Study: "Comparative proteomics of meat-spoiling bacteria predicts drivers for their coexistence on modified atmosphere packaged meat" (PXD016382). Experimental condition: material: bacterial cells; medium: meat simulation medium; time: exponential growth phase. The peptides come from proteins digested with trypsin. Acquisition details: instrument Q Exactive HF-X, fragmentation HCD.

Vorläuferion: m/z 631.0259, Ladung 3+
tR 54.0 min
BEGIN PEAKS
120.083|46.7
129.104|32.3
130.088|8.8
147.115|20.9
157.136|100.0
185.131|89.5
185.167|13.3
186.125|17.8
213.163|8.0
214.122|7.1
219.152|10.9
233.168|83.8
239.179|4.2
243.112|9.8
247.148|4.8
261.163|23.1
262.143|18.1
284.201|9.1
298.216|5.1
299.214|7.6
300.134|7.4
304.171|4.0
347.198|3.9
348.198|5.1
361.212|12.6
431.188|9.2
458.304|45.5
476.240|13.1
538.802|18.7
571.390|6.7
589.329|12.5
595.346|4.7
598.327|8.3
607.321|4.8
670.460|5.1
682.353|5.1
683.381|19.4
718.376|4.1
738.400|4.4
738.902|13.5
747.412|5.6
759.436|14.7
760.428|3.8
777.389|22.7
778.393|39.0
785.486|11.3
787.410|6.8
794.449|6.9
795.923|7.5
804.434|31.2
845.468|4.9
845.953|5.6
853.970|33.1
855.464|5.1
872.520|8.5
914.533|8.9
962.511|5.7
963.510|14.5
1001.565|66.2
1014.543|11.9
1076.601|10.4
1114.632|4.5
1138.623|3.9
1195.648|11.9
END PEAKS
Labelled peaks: 147.115 y1 +K; 262.143 y2 +D; 361.212 y3 +V; 476.240 y4 +D; 589.329 y5 +L; 759.436 y7 +GI; 872.520 y8 +L; 1001.565 y9 +E; 1138.623 y10 +H; 1195.648 y11 +G; 598.327 y11++; 683.381 y13++ +GI; 747.412 y14++ +Q; 804.434 y15++ +N; 853.970 y16++ +V; 185.131 b2 +AL; 284.201 b3 +V; 129.104 y1-H2O; 130.088 y1-NH3; 738.400 y14-H2O++; 738.902 y14-NH3++; 795.923 y15-NH3++; 157.136 a2; 185.167 internal LV-CO; 186.125 internal VN-CO; 213.163 internal LV; 214.122 internal VN; 243.112 internal NQ; 300.134 internal NQG
Sequence: ALVNQGIGHELGILDVDK
Match confidence: 99%
Monoisotopic mass: 1890.0211 Da; Error: +18.4 ppm; Cleavages seen: 14 of 17; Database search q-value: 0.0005; From protein: L-lactate dehydrogenase (ldhL, A0A2X0QLU9); Species: Brochothrix thermosphacta; Residues whose order the peaks leave open: A1-L2, G6-I7, G12-I13